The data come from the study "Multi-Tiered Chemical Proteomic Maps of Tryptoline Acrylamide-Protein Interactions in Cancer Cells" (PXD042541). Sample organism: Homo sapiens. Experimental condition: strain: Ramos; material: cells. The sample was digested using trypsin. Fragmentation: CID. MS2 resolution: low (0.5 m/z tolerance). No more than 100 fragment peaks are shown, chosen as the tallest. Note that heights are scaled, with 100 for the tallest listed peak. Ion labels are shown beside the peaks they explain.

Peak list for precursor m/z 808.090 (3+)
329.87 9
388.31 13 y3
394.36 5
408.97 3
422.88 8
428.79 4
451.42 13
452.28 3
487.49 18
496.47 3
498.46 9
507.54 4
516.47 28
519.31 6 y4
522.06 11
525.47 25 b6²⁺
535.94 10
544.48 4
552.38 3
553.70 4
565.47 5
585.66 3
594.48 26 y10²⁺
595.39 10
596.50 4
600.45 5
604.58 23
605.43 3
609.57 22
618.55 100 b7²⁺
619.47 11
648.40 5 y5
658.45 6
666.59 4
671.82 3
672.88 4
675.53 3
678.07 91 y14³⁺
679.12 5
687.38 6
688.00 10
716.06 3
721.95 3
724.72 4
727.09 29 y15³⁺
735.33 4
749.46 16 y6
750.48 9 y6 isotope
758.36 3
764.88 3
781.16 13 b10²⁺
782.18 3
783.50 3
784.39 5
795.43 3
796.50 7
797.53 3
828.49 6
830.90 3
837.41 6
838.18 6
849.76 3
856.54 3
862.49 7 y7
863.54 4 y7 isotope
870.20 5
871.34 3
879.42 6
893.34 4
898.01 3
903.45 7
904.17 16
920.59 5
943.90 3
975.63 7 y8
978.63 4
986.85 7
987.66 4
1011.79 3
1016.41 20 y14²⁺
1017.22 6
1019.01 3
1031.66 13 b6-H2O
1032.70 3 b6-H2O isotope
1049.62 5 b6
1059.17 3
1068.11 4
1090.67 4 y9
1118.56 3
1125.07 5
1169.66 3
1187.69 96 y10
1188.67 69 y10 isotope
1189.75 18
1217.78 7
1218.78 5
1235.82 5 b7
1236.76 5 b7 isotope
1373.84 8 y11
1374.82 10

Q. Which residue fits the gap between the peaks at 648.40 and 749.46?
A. Difference 101.06, in line with threonine (T) (residue mass 101.05).

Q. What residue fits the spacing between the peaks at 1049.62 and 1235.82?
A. The gap amounts to 186.20; the matching residue is tryptophan (W) at residue mass 186.08.

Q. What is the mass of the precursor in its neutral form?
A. 2421.248 Da. Working: subtract the proton mass 1.00728 from the m/z, then multiply by 3.

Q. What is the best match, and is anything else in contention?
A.
  EDFPQK(+304.21)WPDLLTEMVNR (99%)

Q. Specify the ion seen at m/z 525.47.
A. m/z 525.47: b6²⁺, the first 6 residues (EDFPQK), charge 2+.

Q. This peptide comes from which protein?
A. Exportin-2 (CSE1L, P55060), residues 121 to 137.

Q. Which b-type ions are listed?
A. b6, b7 and b10.

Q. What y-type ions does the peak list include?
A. y3, y4, y5, y6, y7, y8, y9, y10, y11, y14 and y15.